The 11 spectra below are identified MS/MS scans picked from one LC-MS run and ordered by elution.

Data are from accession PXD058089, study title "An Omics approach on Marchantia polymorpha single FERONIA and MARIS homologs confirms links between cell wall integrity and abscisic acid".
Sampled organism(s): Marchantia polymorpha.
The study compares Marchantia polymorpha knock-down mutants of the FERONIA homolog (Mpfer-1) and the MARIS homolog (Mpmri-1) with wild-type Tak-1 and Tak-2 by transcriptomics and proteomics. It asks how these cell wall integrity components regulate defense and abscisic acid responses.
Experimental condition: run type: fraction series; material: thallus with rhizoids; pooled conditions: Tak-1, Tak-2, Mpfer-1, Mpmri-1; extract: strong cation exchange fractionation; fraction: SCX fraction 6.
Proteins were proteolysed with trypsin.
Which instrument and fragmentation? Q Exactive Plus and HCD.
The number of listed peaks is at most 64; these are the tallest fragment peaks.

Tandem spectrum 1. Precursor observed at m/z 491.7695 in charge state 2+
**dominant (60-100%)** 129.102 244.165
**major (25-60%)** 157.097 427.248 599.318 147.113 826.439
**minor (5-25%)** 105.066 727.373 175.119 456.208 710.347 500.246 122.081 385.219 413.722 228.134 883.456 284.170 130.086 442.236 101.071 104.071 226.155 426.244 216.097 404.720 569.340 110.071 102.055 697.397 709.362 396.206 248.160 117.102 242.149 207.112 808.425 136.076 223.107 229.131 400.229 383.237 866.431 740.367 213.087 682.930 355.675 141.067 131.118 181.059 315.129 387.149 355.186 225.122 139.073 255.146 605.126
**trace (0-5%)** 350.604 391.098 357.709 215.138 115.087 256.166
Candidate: GVVQVDHTK
Confidence in the match: near certain, 99%
Lower-ranked matches: nothing close
PTMs: none | Formula: C42H71N13O14 | Precursor error: +0.1 ppm | Matched intensity: 48% | Bond coverage: 7 of 8 | Precursor neutral mass: 981.524 Da
What each peak is: 101.071 is imm. Q; 110.071 is imm. H; 129.102 is a2; 130.086 is y1-NH3; 147.113 is y1; 157.097 is b2; 228.134 is int VQ; 248.160 is y2; 256.166 is b3; 355.186 is y6-H2O²⁺; 355.675 is y6-NH3²⁺; 385.219 is y3; 404.720 is y7-H2O²⁺; 413.722 is y7²⁺; 500.246 is y4; 599.318 is y5; 709.362 is y6-H2O; 710.347 is y6-NH3; 727.373 is y6; 808.425 is y7-H2O; 826.439 is y7

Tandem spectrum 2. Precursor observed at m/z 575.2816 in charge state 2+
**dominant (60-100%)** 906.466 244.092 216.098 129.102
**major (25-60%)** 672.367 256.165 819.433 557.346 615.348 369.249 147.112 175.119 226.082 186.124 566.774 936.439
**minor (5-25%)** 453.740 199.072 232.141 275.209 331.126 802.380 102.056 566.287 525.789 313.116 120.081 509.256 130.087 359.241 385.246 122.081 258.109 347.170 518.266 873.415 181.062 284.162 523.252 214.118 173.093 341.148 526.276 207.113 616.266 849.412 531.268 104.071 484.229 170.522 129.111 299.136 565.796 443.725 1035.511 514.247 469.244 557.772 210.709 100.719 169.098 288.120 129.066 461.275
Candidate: NESFGPGGEKK
Confidence in the match: near certain, 99%
Lower-ranked matches: nothing close
PTMs: none | Formula: C49H76N14O18 | Precursor error: +2.1 ppm | Matched intensity: 55% | Bond coverage: 8 of 10 | Precursor neutral mass: 1148.549 Da
What each peak is: 102.056 is imm. E; 120.081 is imm. F; 129.102 is y1-H2O; 130.087 is y1-NH3; 147.112 is y1; 216.098 is a2; 226.082 is b2-H2O; 244.092 is b2; 275.209 is y2; 313.116 is b3-H2O; 331.126 is b3; 341.148 is int PGGE; 453.740 is y9²⁺; 461.275 is y4; 469.244 is int PGGEK; 509.256 is y10-H2O²⁺; 518.266 is y10²⁺; 566.774 is precursor-NH3²⁺; 615.348 is y6; 672.367 is y7; 819.433 is y8; 906.466 is y9; 1035.511 is y10

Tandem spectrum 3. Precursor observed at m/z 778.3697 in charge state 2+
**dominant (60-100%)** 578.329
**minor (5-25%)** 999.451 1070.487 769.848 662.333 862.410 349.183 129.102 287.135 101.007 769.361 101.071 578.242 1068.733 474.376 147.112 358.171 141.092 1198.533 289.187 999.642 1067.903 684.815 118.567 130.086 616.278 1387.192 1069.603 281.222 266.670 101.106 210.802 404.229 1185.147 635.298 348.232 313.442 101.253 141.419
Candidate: TGQAQAHAEGMGQAAK
Confidence in the match: near certain, 99%
Lower-ranked matches: nothing close
PTMs: none | Formula: C62H102N22O23S | Precursor error: +2.5 ppm | Matched intensity: 35% | Bond coverage: 8 of 15 | Precursor neutral mass: 1554.725 Da
What each peak is: 101.071 is imm. Q; 101.106 is imm. K; 129.102 is y1-H2O; 130.086 is y1-NH3; 147.112 is y1; 287.135 is b3; 289.187 is y3; 358.171 is b4; 635.298 is y13²⁺; 662.333 is y7; 769.361 is precursor-H2O²⁺; 769.848 is precursor-NH3²⁺; 862.410 is y9; 999.451 is y10; 1070.487 is y11

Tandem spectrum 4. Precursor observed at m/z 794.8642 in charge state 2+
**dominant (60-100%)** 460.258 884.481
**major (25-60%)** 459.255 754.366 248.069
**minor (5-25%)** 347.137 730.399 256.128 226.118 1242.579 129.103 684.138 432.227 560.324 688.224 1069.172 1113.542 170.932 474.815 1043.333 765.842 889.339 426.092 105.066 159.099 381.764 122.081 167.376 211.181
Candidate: SC(cam)VENDPAQRPGMK
Confidence in the match: very likely, 90%
Lower-ranked matches: nothing close
PTMs: carbamidomethylation on C2 | Formula: C63H105N21O23S2 | Precursor error: +0.3 ppm | Matched intensity: 31% | Bond coverage: 5 of 13 | Precursor neutral mass: 1587.714 Da
What each peak is: 129.103 is y1-H2O; 248.069 is b2; 347.137 is b3; 432.227 is y4; 688.224 is b6-NH3; 884.481 is y8; 1113.542 is y10; 1242.579 is y11

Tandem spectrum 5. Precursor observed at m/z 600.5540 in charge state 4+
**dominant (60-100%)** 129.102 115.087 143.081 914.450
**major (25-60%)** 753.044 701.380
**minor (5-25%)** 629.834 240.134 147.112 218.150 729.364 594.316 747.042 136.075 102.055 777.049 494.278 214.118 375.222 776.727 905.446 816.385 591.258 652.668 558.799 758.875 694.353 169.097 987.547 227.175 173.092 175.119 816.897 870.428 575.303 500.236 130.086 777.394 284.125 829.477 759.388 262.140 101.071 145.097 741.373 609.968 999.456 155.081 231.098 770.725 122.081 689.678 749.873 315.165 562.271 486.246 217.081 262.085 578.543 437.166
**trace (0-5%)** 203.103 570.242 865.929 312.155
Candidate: AAATEKPVDEEAAESAKPKEEAK
Confidence in the match: near certain, 99%
Lower-ranked matches: nothing close
PTMs: none | Formula: C101H167N27O40 | Precursor error: +0.2 ppm | Matched intensity: 76% | Bond coverage: 18 of 22 | Precursor neutral mass: 2398.187 Da
What each peak is: 102.055 is imm. E; 115.087 is a2; 129.102 is y1-H2O; 130.086 is y1-NH3; 143.081 is b2; 145.097 is int AT-CO; 147.112 is y1; 155.081 is int AT-H2O; 173.092 is int AT; 203.103 is int TE-CO; 214.118 is b3; 217.081 is int ES; 218.150 is y2; 231.098 is int TE; 312.155 is int PVD; 315.165 is b4; 494.278 is y9²⁺; 558.799 is y10²⁺; 562.271 is b11-H2O²⁺; 570.242 is int PVDEE; 594.316 is y11²⁺; 609.968 is y17³⁺; 629.834 is y12²⁺; 652.668 is y18³⁺; 694.353 is y13²⁺; 701.380 is y6; 729.364 is y20³⁺; 749.873 is y14-H2O²⁺; 753.044 is y21³⁺; 758.875 is y14²⁺; 776.727 is y22³⁺; 816.385 is y15²⁺; 829.477 is y7; 865.929 is y16²⁺; 905.446 is y17-H2O²⁺; 914.450 is y17²⁺; 987.547 is y9

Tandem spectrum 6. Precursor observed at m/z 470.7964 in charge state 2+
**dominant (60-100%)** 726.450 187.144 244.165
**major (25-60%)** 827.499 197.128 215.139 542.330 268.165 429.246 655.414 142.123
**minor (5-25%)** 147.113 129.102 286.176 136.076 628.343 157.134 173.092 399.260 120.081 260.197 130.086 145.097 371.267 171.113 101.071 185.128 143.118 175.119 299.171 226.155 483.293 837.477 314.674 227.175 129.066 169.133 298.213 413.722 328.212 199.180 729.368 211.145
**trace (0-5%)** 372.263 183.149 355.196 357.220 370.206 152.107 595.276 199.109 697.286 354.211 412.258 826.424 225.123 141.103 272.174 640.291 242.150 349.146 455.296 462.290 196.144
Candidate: ITALIGQPK
Confidence in the match: near certain, 99%
Lower-ranked matches: nothing close
PTMs: none | Formula: C43H77N11O12 | Precursor error: +3.1 ppm | Matched intensity: 80% | Bond coverage: 7 of 8 | Precursor neutral mass: 939.578 Da
What each peak is: 101.071 is imm. Q; 129.102 is y1-H2O; 130.086 is y1-NH3; 143.118 is int IG-CO; 145.097 is int TA-CO; 147.113 is y1; 157.134 is int AL-CO; 171.113 is int IG; 173.092 is int TA; 185.128 is int AL; 187.144 is a2; 197.128 is b2-H2O; 199.180 is int LI-CO; 215.139 is b2; 226.155 is y2-H2O; 227.175 is int LI; 244.165 is y2; 268.165 is b3-H2O; 286.176 is b3; 298.213 is int ALI; 299.171 is int IGQ; 328.212 is y6²⁺; 354.211 is y3-H2O; 355.196 is y3-NH3; 371.267 is a4; 399.260 is b4; 412.258 is int LIGQ; 429.246 is y4; 542.330 is y5; 655.414 is y6; 726.450 is y7; 827.499 is y8

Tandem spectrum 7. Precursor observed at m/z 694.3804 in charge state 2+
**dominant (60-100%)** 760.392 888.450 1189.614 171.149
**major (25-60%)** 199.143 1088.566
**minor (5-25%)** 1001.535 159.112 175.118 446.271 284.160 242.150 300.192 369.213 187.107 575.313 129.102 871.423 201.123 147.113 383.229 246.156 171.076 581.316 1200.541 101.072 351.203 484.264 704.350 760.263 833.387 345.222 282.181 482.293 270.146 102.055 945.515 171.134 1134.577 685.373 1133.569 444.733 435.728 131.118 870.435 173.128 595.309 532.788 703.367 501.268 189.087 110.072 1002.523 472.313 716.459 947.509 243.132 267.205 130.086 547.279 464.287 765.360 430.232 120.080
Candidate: VVTSLQGQETGLR
Confidence in the match: near certain, 99%
Lower-ranked matches: nothing close
PTMs: none | Formula: C58H102N18O21 | Precursor error: -0.3 ppm | Matched intensity: 70% | Bond coverage: 10 of 12 | Precursor neutral mass: 1386.746 Da
What each peak is: 101.072 is imm. Q; 102.055 is imm. E; 171.076 is int TS-H2O; 171.149 is a2; 173.128 is int VT-CO; 175.118 is y1; 189.087 is int TS; 199.143 is b2; 201.123 is int VT; 242.150 is int LQ; 282.181 is b3-H2O; 300.192 is b3; 345.222 is y3; 369.213 is b4-H2O; 435.728 is y8-H2O²⁺; 444.733 is y8²⁺; 446.271 is y4; 482.293 is b5-H2O; 501.268 is y9²⁺; 575.313 is y5; 595.309 is y11²⁺; 685.373 is precursor-H2O²⁺; 703.367 is y6; 760.392 is y7; 870.435 is y8-H2O; 871.423 is y8-NH3; 888.450 is y8; 1001.535 is y9; 1088.566 is y10; 1189.614 is y11

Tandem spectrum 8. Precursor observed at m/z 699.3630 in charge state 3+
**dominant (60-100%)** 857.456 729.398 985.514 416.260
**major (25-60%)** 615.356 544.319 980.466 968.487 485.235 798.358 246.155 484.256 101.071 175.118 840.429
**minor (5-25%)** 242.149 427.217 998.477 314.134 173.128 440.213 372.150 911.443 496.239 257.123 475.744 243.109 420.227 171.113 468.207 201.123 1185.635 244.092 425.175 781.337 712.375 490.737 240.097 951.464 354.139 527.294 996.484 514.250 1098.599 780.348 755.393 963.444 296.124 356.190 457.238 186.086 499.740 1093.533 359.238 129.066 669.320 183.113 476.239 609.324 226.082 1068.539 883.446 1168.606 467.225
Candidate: IGANEPSELSIQQNAQGLAR
Confidence in the match: near certain, 99%
Lower-ranked matches: nothing close
PTMs: none | Formula: C87H146N28O32 | Precursor error: +0.7 ppm | Matched intensity: 83% | Bond coverage: 17 of 19 | Precursor neutral mass: 2095.067 Da
What each peak is: 101.071 is imm. Q; 129.066 is int GA; 171.113 is b2; 173.128 is int LS-CO; 175.118 is y1; 183.113 is int LS-H2O; 186.086 is int AN; 201.123 is int LS; 226.082 is int NE-H2O; 242.149 is b3; 243.109 is int QN; 244.092 is int NE; 246.155 is y2; 257.123 is int QQ; 296.124 is int EPS-H2O; 314.134 is int EPS; 356.190 is b4; 359.238 is y3; 372.150 is int GANE; 416.260 is y4; 427.217 is int PSEL; 457.238 is a5; 467.225 is b5-H2O; 468.207 is b5-NH3; 485.235 is b5; 514.250 is int PSELS; 527.294 is y5-NH3; 544.319 is y5; 615.356 is y6; 669.320 is b7; 712.375 is y7-NH3; 729.398 is y7; 780.348 is b8-H2O; 781.337 is b8-NH3; 798.358 is b8; 840.429 is y8-NH3; 857.456 is y8; 883.446 is a9; 911.443 is b9; 968.487 is y9-NH3; 980.466 is b10-H2O; 985.514 is y9; 998.477 is b10; 1098.599 is y10; 1168.606 is y11-NH3; 1185.635 is y11

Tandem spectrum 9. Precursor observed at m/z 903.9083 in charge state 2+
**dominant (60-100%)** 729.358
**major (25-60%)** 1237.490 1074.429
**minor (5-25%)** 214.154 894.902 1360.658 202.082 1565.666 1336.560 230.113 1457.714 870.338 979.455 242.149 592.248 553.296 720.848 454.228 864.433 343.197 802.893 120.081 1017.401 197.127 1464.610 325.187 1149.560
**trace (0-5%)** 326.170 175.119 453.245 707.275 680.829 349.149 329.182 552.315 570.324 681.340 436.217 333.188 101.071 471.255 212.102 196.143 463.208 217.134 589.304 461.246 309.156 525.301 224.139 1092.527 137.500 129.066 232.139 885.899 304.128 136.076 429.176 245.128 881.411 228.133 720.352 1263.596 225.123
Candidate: QITQVYGFYDEC(cam)QR
Confidence in the match: near certain, 99%
Lower-ranked matches: nothing close
PTMs: carbamidomethylation on C12 | Formula: C79H115N21O26S | Precursor error: -1.2 ppm | Matched intensity: 52% | Bond coverage: 11 of 13 | Precursor neutral mass: 1805.802 Da
What each peak is: 101.071 is a1; 120.081 is imm. F; 136.076 is imm. Y; 175.119 is y1; 212.102 is int TQ-H2O; 214.154 is a2; 224.139 is b2-H2O; 225.123 is b2-NH3; 228.133 is int QV; 230.113 is int TQ; 242.149 is b2; 325.187 is b3-H2O; 326.170 is b3-NH3; 329.182 is int TQV; 343.197 is b3; 453.245 is b4-H2O; 454.228 is b4-NH3; 463.208 is y3; 471.255 is b4; 552.315 is b5-H2O; 553.296 is b5-NH3; 570.324 is b5; 592.248 is y4; 707.275 is y5; 870.338 is y6; 894.902 is precursor-H2O²⁺; 1017.401 is y7; 1074.429 is y8; 1237.490 is y9; 1336.560 is y10; 1464.610 is y11; 1565.666 is y12
Looks chimeric with: SNFPPNGIDFQQGATGR/2 at m/z 903.43, with 202.082 is b2; 232.139 is y2; 333.188 is y3; 349.149 is b3; 461.246 is y5; 589.304 is y6; 864.433 is y8; 979.455 is y9; 1149.560 is y11; 1263.596 is y12; 1360.658 is y13; 1457.714 is y14

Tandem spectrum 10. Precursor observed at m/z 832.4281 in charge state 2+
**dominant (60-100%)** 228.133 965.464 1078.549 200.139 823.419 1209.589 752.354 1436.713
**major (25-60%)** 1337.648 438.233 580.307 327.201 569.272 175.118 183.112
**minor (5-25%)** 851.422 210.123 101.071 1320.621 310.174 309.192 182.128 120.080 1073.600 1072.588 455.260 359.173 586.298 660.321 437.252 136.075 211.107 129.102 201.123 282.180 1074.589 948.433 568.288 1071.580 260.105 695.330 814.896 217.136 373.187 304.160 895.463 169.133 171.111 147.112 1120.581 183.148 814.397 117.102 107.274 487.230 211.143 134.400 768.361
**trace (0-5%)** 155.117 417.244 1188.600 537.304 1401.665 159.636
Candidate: QVVQMINVGDYIER
Confidence in the match: near certain, 99%
Lower-ranked matches: nothing close
PTMs: none | Formula: C72H118N20O23S | Precursor error: +1.0 ppm | Matched intensity: 83% | Bond coverage: 12 of 13 | Precursor neutral mass: 1662.842 Da
What each peak is: 101.071 is a1; 136.075 is imm. Y; 175.118 is y1; 200.139 is a2; 210.123 is b2-H2O; 211.107 is b2-NH3; 228.133 is b2; 260.105 is int QM; 304.160 is y2; 309.192 is b3-H2O; 310.174 is b3-NH3; 327.201 is b3; 359.173 is int VQM; 373.187 is int QMI; 417.244 is y3; 437.252 is b4-H2O; 438.233 is b4-NH3; 455.260 is b4; 487.230 is int QMIN; 568.288 is b5-H2O; 569.272 is b5-NH3; 580.307 is y4; 586.298 is b5; 660.321 is y11-H2O²⁺; 695.330 is y5; 752.354 is y6; 823.419 is precursor-H2O²⁺; 851.422 is y7; 895.463 is b8-NH3; 948.433 is y8-NH3; 965.464 is y8; 1078.549 is y9; 1209.589 is y10; 1320.621 is y11-NH3; 1337.648 is y11; 1436.713 is y12

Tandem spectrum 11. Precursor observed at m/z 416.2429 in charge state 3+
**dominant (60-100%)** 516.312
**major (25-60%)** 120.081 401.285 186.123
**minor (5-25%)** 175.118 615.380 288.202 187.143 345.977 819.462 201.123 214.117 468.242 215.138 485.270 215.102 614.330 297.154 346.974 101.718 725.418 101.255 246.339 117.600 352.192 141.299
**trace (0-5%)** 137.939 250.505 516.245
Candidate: NVTLGFVDLLR
Confidence in the match: near certain, 99%
Lower-ranked matches: nothing close
PTMs: none | Formula: C57H95N15O16 | Precursor error: -1.0 ppm | Matched intensity: 84% | Bond coverage: 8 of 10 | Precursor neutral mass: 1245.707 Da
What each peak is: 120.081 is imm. F; 175.118 is y1; 186.123 is a2; 187.143 is int TL-CO; 201.123 is int VT; 214.117 is b2; 215.102 is int VD; 215.138 is int TL; 288.202 is y2; 297.154 is b3-H2O; 401.285 is y3; 468.242 is b5-NH3; 485.270 is b5; 516.312 is y4; 614.330 is b6-H2O; 615.380 is y5; 819.462 is y7